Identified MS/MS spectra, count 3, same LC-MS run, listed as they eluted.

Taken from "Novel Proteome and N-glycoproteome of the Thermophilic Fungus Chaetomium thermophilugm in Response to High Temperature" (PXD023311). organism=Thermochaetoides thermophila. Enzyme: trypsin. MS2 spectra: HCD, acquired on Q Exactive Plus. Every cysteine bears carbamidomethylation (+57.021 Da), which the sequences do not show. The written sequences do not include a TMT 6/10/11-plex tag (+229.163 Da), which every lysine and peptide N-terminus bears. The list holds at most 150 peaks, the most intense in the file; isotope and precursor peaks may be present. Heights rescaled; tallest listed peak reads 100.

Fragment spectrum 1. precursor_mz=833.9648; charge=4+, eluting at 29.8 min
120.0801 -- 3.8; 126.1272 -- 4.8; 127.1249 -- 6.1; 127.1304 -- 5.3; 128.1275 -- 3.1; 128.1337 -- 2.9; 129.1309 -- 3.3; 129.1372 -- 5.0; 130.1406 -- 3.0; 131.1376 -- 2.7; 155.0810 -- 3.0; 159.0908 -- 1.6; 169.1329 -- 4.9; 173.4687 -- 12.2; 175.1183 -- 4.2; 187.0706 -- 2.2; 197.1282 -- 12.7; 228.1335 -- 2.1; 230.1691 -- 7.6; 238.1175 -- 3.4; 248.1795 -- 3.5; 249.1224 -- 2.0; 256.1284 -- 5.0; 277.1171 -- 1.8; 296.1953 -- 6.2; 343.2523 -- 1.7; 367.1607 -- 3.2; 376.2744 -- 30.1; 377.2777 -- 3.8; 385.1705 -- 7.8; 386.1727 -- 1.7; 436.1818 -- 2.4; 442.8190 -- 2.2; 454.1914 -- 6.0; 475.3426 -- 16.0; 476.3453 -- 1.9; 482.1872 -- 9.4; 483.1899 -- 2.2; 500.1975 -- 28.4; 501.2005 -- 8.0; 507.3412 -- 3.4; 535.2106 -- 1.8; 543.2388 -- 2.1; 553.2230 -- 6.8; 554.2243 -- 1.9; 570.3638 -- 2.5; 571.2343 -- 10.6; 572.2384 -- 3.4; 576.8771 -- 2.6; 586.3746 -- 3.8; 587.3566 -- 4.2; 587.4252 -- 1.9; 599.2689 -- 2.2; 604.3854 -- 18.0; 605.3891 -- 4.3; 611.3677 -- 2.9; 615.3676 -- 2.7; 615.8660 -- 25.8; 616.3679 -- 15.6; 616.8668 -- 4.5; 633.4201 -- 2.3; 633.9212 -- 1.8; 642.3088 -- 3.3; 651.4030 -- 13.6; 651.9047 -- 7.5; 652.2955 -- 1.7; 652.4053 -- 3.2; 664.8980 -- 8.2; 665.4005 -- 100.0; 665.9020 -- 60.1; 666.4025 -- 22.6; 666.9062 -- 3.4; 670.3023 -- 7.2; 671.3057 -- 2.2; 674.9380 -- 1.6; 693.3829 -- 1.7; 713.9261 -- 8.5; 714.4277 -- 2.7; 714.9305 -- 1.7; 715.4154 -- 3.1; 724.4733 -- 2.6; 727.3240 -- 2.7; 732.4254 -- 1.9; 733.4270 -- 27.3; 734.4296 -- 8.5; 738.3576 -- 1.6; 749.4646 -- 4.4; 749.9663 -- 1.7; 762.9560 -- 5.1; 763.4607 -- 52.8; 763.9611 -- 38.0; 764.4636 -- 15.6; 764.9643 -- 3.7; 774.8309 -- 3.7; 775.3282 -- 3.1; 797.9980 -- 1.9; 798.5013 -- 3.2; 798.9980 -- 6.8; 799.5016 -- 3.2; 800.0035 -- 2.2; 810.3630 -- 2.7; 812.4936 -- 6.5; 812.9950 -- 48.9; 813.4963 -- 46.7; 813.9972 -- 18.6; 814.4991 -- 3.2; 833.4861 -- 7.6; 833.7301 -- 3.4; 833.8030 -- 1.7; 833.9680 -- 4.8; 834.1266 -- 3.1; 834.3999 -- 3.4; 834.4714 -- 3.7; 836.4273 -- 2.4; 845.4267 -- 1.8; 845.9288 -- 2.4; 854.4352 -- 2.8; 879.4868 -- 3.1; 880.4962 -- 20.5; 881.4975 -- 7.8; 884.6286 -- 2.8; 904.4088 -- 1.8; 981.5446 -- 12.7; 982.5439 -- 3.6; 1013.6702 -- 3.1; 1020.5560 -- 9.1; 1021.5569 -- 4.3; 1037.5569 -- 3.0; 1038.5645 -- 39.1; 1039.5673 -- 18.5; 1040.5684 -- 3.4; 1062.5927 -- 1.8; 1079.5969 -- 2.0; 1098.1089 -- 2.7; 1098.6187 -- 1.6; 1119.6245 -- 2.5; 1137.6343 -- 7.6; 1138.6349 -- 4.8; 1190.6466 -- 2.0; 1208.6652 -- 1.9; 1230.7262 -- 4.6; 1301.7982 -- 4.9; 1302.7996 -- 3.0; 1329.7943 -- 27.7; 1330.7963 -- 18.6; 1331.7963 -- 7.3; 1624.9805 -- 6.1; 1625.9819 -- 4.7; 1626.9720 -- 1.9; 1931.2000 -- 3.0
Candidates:
  KLAIECGVPVVPGTEDAVGTFEEVK picked at isotope +1 [99%]
Bond coverage: 18 of 24
Peak labels: F immonium at 120.0801, reporter ion at 126.1272, reporter ion at 127.1249, reporter ion at 127.1304, reporter ion at 128.1275, reporter ion at 128.1337, reporter ion at 129.1309, reporter ion at 129.1372, reporter ion at 130.1406, reporter ion at 131.1376, internal PG at 155.0810, internal VP-CO at 169.1329, internal DA at 187.0706, internal VP at 197.1282, internal AVG at 228.1335, cleaved tag at 230.1691, internal PGT-H2O at 238.1175, internal TF at 249.1224, internal PGT at 256.1284, internal FE at 277.1171, internal VPV at 296.1953, y1 at 376.2744, y1 M+1 at 377.2777, internal PGTE at 385.1705, internal PGTE M+1 at 386.1727, b4 2+ at 442.8190, y2 at 475.3426, y2 M+1 at 476.3453, internal PGTED at 500.1975, internal PGTED M+1 at 501.2005, b5 2+ at 507.3412, internal PGTEDA at 571.2343, internal PGTEDA M+1 at 572.2384, y3-H2O at 586.3746, b6 2+ at 587.3566, b1 at 587.4252, y3 at 604.3854, y3 M+1 at 605.3891, b7 2+ at 615.8660, b7 2+ M+1 at 616.3679, b7 2+ M+2 at 616.8668, b8 2+ at 665.4005, b8 2+ M+1 at 665.9020, b8 2+ M+2 at 666.4025, b8 2+ M+3 at 666.9062, b9 2+ at 713.9261, b9 2+ M+1 at 714.4277, b9 2+ M+2 at 714.9305, y4-H2O at 715.4154, y4 at 733.4270, y4 M+1 at 734.4296, b10 2+ at 763.4607, b10 2+ M+1 at 763.9611, b10 2+ M+2 at 764.4636, b10 2+ M+3 at 764.9643, b11 2+ at 812.9950, b11 2+ M+1 at 813.4963, b11 2+ M+2 at 813.9972, b11 2+ M+3 at 814.4991, y14-H2O 2+ at 845.4267, y14-H2O 2+ M+1 at 845.9288, y14 2+ at 854.4352, y5 at 880.4962, y5 M+1 at 881.4975, b4 at 884.6286, y6 at 981.5446, y6 M+1 at 982.5439, b5 at 1013.6702, y7-H2O at 1020.5560, y7-H2O M+1 at 1021.5569, y7 at 1038.5645, y7 M+1 at 1039.5673, y7 M+2 at 1040.5684, b16 2+ at 1062.5927, b17 2+ at 1098.1089, b17 2+ M+1 at 1098.6187, y8-H2O at 1119.6245, y8 at 1137.6343, y8 M+1 at 1138.6349, y9 at 1208.6652, b7 at 1230.7262, a8 at 1301.7982, a8 M+1 at 1302.7996, b8 at 1329.7943, b8 M+1 at 1330.7963, b8 M+2 at 1331.7963, b11 at 1624.9805, b11 M+1 at 1625.9819, b11 M+2 at 1626.9720

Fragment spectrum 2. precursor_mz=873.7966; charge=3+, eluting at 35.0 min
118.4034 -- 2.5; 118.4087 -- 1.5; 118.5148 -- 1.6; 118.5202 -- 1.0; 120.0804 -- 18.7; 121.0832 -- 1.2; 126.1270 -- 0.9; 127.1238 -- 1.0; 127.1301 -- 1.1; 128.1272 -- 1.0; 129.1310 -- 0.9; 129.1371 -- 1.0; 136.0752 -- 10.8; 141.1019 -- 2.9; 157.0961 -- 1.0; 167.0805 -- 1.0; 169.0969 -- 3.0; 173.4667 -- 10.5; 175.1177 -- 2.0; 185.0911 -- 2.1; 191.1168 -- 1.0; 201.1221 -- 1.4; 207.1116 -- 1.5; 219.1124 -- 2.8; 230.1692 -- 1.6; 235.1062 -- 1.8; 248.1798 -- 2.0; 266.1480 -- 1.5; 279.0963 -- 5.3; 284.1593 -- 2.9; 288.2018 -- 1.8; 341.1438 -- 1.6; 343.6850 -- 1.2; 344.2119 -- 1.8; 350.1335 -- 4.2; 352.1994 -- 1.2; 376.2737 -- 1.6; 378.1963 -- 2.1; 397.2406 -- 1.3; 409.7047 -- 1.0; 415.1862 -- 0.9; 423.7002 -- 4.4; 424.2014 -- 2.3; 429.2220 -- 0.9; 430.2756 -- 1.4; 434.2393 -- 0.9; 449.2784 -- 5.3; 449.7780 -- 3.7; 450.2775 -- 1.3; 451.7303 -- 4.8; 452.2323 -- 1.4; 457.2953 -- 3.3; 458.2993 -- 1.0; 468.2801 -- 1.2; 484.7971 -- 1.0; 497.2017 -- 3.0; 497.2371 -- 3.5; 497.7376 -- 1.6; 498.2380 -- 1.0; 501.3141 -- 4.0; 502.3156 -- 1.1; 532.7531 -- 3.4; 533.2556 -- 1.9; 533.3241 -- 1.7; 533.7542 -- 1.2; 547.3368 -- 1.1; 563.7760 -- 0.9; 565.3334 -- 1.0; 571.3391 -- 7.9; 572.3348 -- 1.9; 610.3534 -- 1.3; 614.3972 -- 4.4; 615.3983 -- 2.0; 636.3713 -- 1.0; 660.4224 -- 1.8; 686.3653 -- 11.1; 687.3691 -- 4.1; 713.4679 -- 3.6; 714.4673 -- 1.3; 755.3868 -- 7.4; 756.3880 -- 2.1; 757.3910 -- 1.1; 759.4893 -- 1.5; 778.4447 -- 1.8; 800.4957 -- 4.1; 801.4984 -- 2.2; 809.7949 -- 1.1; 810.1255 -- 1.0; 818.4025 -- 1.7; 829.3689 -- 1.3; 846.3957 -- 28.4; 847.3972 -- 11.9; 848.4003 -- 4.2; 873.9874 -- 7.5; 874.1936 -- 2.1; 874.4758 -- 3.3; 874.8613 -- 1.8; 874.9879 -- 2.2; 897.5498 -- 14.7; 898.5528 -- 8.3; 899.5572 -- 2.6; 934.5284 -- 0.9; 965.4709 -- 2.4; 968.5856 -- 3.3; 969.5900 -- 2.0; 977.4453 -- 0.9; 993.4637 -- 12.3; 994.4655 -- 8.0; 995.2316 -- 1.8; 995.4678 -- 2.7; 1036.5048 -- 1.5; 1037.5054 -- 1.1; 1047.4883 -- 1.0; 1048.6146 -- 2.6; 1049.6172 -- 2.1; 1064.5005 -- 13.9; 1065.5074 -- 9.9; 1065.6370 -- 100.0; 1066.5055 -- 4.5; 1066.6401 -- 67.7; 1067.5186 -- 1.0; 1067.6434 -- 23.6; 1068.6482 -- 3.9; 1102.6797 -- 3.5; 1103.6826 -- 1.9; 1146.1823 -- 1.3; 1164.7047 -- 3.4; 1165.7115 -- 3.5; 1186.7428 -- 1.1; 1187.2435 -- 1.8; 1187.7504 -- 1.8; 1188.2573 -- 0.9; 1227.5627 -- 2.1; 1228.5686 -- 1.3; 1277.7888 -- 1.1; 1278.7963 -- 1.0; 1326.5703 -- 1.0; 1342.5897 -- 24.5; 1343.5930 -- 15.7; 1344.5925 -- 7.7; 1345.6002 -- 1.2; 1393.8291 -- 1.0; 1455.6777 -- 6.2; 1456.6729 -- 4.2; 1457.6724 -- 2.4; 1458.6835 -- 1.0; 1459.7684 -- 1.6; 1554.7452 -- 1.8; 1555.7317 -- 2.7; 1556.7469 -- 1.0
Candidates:
  NLNN[+0.9840]CFAYDLVPAPSVLAAALR [98%]
Precursor error: -1.9 ppm | Bond coverage: 20 of 21
Peak labels: F immonium at 120.0804, F immonium M+1 at 121.0832, reporter ion at 126.1270, reporter ion at 127.1238, reporter ion at 127.1301, reporter ion at 128.1272, reporter ion at 129.1310, reporter ion at 129.1371, Y immonium at 136.0752, internal PA-CO at 141.1019, internal PS-CO at 157.0961, internal PS-H2O at 167.0805, internal PA at 169.0969, y1 at 175.1177, internal PS at 185.0911, internal FA-CO at 191.1168, internal AY-CO at 207.1116, internal FA at 219.1124, cleaved tag at 230.1692, internal AY at 235.1062, internal PAP at 266.1480, internal YD at 279.0963, internal PSV at 284.1593, y2 at 288.2018, b1 at 344.2119, internal AYD at 350.1335, internal PSVL at 397.2406, y4 at 430.2756, y9 2+ at 449.2784, y9 2+ M+1 at 449.7780, y9 2+ M+2 at 450.2775, b2 at 457.2953, b2 M+1 at 458.2993, internal PSVLA at 468.2801, y10 2+ at 484.7971, internal FAYD at 497.2017, y5 at 501.3141, y5 M+1 at 502.3156, y11 2+ at 533.3241, internal PAPSVL at 565.3334, b3 at 571.3391, y6 at 614.3972, y6 M+1 at 615.3983, b4 at 686.3653, b4 M+1 at 687.3691, y7 at 713.4679, y7 M+1 at 714.4673, y15 2+ at 778.4447, y8 at 800.4957, y8 M+1 at 801.4984, a5 at 818.4025, b5-NH3 at 829.3689, b5 at 846.3957, b5 M+1 at 847.3972, b5 M+2 at 848.4003, y9 at 897.5498, y9 M+1 at 898.5528, y9 M+2 at 899.5572, a6 at 965.4709, y10 at 968.5856, y10 M+1 at 969.5900, b6 at 993.4637, b6 M+1 at 994.4655, b6 M+2 at 995.4678, a7 at 1036.5048, a7 M+1 at 1037.5054, y11-NH3 at 1048.6146, y11-NH3 M+1 at 1049.6172, b7 at 1064.5005, b7 M+1 at 1065.5074, y11 at 1065.6370, b7 M+2 at 1066.5055, y11 M+1 at 1066.6401, y11 M+2 at 1067.6434, y11 M+3 at 1068.6482, y12 at 1164.7047, y12 M+1 at 1165.7115, b8 at 1227.5627, b8 M+1 at 1228.5686, y13 at 1277.7888, y13 M+1 at 1278.7963, b9 at 1342.5897, b9 M+1 at 1343.5930, b9 M+2 at 1344.5925, b9 M+3 at 1345.6002, b10 at 1455.6777, b10 M+1 at 1456.6729, b10 M+2 at 1457.6724, b10 M+3 at 1458.6835, b11 at 1554.7452

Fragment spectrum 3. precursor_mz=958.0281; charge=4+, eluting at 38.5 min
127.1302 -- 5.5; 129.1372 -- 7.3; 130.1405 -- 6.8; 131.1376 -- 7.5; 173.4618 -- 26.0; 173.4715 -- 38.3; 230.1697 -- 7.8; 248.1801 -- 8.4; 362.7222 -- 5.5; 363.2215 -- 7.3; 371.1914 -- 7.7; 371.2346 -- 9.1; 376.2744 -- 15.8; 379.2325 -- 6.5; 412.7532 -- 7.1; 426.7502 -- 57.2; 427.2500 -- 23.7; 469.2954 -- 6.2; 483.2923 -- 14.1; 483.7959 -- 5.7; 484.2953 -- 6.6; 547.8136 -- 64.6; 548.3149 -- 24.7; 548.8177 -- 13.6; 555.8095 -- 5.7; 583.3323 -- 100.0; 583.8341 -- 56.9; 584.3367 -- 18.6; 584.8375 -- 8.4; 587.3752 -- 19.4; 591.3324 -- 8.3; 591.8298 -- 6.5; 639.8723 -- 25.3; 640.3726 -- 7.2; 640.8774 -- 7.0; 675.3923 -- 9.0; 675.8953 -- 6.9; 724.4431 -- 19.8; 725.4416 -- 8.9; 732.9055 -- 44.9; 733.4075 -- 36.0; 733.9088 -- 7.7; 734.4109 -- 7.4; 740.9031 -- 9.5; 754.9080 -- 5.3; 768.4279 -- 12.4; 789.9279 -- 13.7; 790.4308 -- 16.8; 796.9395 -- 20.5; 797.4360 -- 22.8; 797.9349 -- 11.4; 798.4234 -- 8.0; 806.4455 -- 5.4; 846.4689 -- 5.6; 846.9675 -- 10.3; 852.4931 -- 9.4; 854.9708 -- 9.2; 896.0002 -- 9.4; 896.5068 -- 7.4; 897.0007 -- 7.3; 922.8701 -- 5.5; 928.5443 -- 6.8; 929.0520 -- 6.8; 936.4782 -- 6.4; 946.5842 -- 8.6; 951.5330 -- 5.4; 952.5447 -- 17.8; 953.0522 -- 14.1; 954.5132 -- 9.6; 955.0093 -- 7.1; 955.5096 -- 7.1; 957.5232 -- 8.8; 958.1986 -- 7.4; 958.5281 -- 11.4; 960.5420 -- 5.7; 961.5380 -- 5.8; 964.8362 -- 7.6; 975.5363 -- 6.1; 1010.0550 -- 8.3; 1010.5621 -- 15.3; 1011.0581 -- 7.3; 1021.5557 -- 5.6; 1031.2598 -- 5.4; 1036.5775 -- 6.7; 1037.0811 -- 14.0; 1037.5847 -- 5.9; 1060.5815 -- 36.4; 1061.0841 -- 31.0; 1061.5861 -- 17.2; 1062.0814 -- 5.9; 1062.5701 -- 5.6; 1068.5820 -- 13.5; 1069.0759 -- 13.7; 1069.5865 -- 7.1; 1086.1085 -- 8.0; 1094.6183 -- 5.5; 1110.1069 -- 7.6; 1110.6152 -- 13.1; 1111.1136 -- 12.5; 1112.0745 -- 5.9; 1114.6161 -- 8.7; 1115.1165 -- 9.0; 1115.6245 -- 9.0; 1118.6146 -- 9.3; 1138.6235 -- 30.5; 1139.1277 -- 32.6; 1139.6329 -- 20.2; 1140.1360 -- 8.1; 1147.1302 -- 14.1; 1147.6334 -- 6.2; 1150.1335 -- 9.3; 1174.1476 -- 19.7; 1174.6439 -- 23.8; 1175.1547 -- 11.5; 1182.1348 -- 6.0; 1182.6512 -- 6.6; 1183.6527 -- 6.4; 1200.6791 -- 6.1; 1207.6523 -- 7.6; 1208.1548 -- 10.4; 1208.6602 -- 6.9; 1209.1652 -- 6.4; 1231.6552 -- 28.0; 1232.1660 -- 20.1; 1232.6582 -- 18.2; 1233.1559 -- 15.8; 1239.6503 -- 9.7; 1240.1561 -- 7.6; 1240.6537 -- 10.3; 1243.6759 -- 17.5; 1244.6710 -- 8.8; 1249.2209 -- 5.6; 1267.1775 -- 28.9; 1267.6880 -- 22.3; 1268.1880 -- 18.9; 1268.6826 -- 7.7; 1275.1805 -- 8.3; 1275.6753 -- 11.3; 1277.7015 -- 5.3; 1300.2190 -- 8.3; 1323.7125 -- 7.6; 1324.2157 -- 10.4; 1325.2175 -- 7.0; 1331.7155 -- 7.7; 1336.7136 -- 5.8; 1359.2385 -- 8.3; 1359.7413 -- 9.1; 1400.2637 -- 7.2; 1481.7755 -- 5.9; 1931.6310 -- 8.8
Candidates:
  MILHQIEALADAGVTDIVLAVNYRPEIM[+15.9949]EK picked at isotope +2 [99%]
Bond coverage: 17 of 29
Peak labels: reporter ion at 127.1302, reporter ion at 129.1372, reporter ion at 130.1405, reporter ion at 131.1376, cleaved tag at 230.1697, b4 2+ at 362.7222, b4 2+ M+1 at 363.2215, internal QIE at 371.1914, y1 at 376.2744, b5 2+ at 426.7502, b5 2+ M+1 at 427.2500, b6 2+ at 483.2923, b6 2+ M+1 at 483.7959, b6 2+ M+2 at 484.2953, b7 2+ at 547.8136, b7 2+ M+1 at 548.3149, b7 2+ M+2 at 548.8177, b8 2+ at 583.3323, b8 2+ M+1 at 583.8341, b8 2+ M+2 at 584.3367, b8 2+ M+3 at 584.8375, b3 at 587.3752, b9 2+ at 639.8723, b9 2+ M+1 at 640.3726, b9 2+ M+2 at 640.8774, b10 2+ at 675.3923, b10 2+ M+1 at 675.8953, b4 at 724.4431, b4 M+1 at 725.4416, b11 2+ at 732.9055, b11 2+ M+1 at 733.4075, b11 2+ M+2 at 733.9088, b11 2+ M+3 at 734.4109, b12 2+ at 768.4279, b13 2+ at 796.9395, b13 2+ M+1 at 797.4360, b13 2+ M+2 at 797.9349, b14 2+ at 846.4689, b14 2+ M+1 at 846.9675, b5 at 852.4931, y14-CH4SO 2+ at 928.5443, y14-CH4SO 2+ M+1 at 929.0520, y14-H2O 2+ at 951.5330, b16 2+ at 954.5132, b16 2+ M+1 at 955.0093, b16 2+ M+2 at 955.5096, p 4+ at 957.5232, y14 2+ at 960.5420, b26 3+ at 1021.5557, y16-CH4SO 2+ at 1036.5775, y16-CH4SO 2+ M+1 at 1037.0811, y16-CH4SO 2+ M+2 at 1037.5847, b18 2+ at 1060.5815, b18 2+ M+1 at 1061.0841, b18 2+ M+2 at 1061.5861, b18 2+ M+3 at 1062.0814, y16 2+ at 1068.5820, y16 2+ M+1 at 1069.0759, y16 2+ M+2 at 1069.5865, b7 at 1094.6183, y28 3+ at 1118.6146, y19 2+ at 1182.1348, y20-CH4SO 2+ at 1207.6523, y20-CH4SO 2+ M+1 at 1208.1548, y20-CH4SO 2+ M+2 at 1208.6602, y20-CH4SO 2+ M+3 at 1209.1652, y20 2+ at 1239.6503, y20 2+ M+1 at 1240.1561, y20 2+ M+2 at 1240.6537, y21 2+ at 1275.1805, y21 2+ M+1 at 1275.6753, y22 2+ at 1331.7155